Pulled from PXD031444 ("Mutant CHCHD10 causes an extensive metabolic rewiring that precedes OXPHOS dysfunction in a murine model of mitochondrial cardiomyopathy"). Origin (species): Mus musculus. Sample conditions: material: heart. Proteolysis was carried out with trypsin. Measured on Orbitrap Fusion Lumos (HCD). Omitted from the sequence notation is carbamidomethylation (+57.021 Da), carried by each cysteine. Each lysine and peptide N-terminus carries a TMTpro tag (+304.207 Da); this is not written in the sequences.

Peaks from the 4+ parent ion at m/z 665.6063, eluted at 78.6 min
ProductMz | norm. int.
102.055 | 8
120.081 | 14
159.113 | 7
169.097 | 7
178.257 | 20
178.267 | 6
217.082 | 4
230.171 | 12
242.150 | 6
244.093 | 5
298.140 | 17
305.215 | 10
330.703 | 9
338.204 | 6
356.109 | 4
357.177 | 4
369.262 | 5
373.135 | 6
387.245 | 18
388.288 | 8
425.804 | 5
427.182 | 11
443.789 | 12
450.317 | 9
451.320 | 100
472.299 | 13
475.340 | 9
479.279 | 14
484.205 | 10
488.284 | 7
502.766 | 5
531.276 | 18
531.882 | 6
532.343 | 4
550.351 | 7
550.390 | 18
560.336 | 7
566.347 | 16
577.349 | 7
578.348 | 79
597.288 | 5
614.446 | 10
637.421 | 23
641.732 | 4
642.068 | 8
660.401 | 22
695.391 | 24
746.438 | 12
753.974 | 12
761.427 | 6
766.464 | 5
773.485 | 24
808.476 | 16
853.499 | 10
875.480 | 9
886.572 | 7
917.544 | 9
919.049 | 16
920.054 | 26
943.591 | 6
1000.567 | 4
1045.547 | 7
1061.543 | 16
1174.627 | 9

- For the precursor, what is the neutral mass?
  Result 2658.396 Da; calc: (m/z − 1.00728) × 4.

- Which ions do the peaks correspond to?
  m/z 451.320: y_1
m/z 578.348: b_3
m/z 637.421: y_3
m/z 550.390: y_2
m/z 298.140: PAE internal
m/z 1061.543: b_8
m/z 120.081: Imm-F
m/z 479.279: b_2
m/z 746.438: b_5
m/z 427.182: PAEE internal
m/z 853.499: y_5
m/z 305.215: intact tag
m/z 484.205: PAEEG internal
m/z 1174.627: b_9
m/z 875.480: b_6
m/z 102.055: Imm-E
m/z 550.351: a_3
m/z 560.336: b_3-H2O
m/z 373.135: QDE internal
m/z 766.464: y_4
m/z 597.288: PAEEGL internal
m/z 357.177: IQD internal
m/z 1000.567: y_6

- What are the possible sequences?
  1. SSVPAEEGLIQDEFSESVK, 99%

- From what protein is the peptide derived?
  Leucyl-cystinyl aminopeptidase (Lnpep, Q8C129), residues 335 to 353.